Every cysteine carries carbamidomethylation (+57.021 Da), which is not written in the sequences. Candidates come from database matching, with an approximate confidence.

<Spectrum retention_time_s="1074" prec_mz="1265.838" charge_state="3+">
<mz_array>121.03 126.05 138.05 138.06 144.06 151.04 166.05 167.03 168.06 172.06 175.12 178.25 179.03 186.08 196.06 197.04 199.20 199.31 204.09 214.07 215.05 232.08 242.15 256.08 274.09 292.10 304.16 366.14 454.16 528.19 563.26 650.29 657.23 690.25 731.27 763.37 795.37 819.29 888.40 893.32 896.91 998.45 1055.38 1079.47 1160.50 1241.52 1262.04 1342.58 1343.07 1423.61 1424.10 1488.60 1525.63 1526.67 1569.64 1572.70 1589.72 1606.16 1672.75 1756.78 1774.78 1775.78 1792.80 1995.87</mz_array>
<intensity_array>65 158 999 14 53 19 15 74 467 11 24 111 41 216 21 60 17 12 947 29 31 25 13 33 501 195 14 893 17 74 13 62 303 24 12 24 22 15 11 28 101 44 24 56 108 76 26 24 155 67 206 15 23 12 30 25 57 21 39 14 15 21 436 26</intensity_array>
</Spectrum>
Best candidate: LQNNENN(HexNAc4Hex5NeuAc2)ISCVER selected as M+1
How sure: strong
Modified residues: an N-glycan of composition HexNAc4Hex5NeuAc2 on N7 | Chemical formula: C146H240N28O86S | Monoisotopic mass: 3793.4988 Da | Intensity explained: 78% | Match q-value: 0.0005 | Observed mass: 3794.492 Da (M+1 peak)
Labelled peaks: {"oxonium HexNAc fragment": 138.05, "oxonium HexNAc fragment": 144.06, "oxonium HexNAc-2H2O": 168.06, "y1": 175.12, "oxonium HexNAc-H2O": 186.08, "oxonium HexNAc": 204.09, "b2": 242.15, "oxonium NeuAc-H2O": 274.09, "oxonium NeuAc": 292.10, "y2": 304.16, "oxonium HexHexNAc": 366.14, "oxonium Hex2HexNAc": 528.19, "y4": 563.26, "y5": 650.29, "oxonium HexHexNAcNeuAc": 657.23, "y6": 763.37, "Y0++": 795.37, "Y1++": 896.91, "Y2++": 998.45, "Y3++": 1079.47, "Y4++": 1160.50, "Y5++": 1241.52, "Y0": 1589.72, "Y1": 1792.80}

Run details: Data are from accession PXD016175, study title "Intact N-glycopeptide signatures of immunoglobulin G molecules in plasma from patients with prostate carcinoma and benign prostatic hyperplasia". Taxonomy: Homo sapiens. Sample conditions: material: blood plasma, purified IgG; clinical group: prostate carcinoma; extract: HILIC N-glycopeptide enrichment. Digestion protease: trypsin. Instrument: Orbitrap Fusion Lumos (fragmentation by HCD).